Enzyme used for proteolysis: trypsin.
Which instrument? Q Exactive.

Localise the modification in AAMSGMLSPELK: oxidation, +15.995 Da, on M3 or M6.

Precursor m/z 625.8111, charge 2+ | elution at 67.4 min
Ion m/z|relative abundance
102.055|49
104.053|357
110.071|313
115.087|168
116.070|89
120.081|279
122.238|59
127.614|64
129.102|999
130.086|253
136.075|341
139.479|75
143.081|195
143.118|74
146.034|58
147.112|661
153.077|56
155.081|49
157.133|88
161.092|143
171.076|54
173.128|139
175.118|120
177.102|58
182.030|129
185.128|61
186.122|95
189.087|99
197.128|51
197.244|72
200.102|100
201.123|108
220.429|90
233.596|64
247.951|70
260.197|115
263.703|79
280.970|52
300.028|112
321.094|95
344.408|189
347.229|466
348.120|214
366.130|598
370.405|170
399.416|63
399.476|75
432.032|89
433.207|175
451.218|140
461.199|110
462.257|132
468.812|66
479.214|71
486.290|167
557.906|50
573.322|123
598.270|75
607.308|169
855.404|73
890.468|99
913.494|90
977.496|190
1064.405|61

Placement on M6 fits y8 at 890.468 and y9 at 977.496; placement on M3 does not. The peptide is AAMSGM[Oxidation]LSPELK; the site is M6.

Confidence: 0.99
Peak assignments:
* 102.06 = imm(E)
* 104.05 = imm(M)
* 115.09 = a2
* 129.10 = y1-H2O
* 130.09 = y1-NH3
* 143.08 = b2
* 147.11 = y1
* 260.20 = y2
* 486.29 = y4
* 573.32 = y5
* 890.47 = y8
* 913.49 = y9-CH4SO
* 977.50 = y9